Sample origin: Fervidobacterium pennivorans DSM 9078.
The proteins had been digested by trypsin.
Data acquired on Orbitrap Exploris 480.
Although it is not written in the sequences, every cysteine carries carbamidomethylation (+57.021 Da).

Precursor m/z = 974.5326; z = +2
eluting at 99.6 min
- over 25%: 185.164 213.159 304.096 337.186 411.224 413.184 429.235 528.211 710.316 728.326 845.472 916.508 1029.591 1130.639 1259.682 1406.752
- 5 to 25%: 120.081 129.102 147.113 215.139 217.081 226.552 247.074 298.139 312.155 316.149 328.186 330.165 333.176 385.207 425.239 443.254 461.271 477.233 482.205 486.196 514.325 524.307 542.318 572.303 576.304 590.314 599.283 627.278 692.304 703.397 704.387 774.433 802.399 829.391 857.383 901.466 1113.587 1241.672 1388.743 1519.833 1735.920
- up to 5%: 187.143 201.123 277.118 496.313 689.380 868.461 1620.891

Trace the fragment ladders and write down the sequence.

In neutral form, the 2+ precursor at m/z 974.5326 has a mass of 1947.051 Da.

y ladder, starting at 19.018 for water plus a proton, read from the C-terminus:
y1 147.113: +128.095 = K
y ion 333.176: +186.063 = maybe W, or A + D, or E + G; order not shown
y ion 461.271: +128.095 = K
y ion 590.314: +129.043 = E
y ion 703.397: +113.083 = L/I
y ion 774.433: +71.036 = A
y ion 845.472: +71.039 = A
y ion 916.508: +71.036 = A
y ion 1029.591: +113.083 = L/I
y ion 1130.639: +101.048 = T
y ion 1259.682: +129.043 = E
y ion 1406.752: +147.070 = F
y ion 1519.833: +113.081 = L/I
y ion 1620.891: +101.058 = T
y ion 1735.920: +115.029 = D
Step from the last y ion to MH+: 212.14 = maybe L/I + V; order not shown

Take a proton (1.007) as the start and read the b series from the N-terminus:
b2 213.159: +212.152 = maybe L/I + V; order not shown
b3 328.186: +115.027 = D
b4 429.235: +101.049 = T
b5 542.318: +113.083 = L/I
b6 689.380: +147.062 = F

Combined: [212.152 Da]DTLFETLAAALEK[186.063 Da]K. These steps give only the mass of each gap. L = Leu or Ile.

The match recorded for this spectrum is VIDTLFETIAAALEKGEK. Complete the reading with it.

VI accounts for the 212.152 gap (calc. 212.152).
GE accounts for the 186.063 gap (calc. 186.064).
Total: 1947.056 Da calculated, 1947.051 Da from the precursor.

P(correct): 0.99
Fragment annotation:
* 120.081 = imm F
* 129.102 = y1-18
* 147.113 = y1
* 185.164 = a2
* 187.143 = int TL-28
* 213.159 = b2
* 215.139 = int TL
* 217.081 = int DT
* 277.118 = int FE
* 312.155 = int IDT-18
* 316.149 = y3-17
* 328.186 = b3
* 330.165 = int IDT
* 333.176 = y3
* 385.207 = int AALE
* 411.224 = b4-18
* 429.235 = b4
* 461.271 = y4
* 477.233 = int DTLF
* 514.325 = a5
* 524.307 = b5-18
* 542.318 = b5
* 572.303 = y5-18
* 590.314 = y5
* 689.380 = b6
* 703.397 = y6
* 774.433 = y7
* 845.472 = y8
* 868.461 = y16^2+
* 916.508 = y9
* 1029.591 = y10
* 1130.639 = y11
* 1241.672 = y12-18
* 1259.682 = y12
* 1388.743 = y13-18
* 1406.752 = y13
* 1519.833 = y14
* 1620.891 = y15
* 1735.920 = y16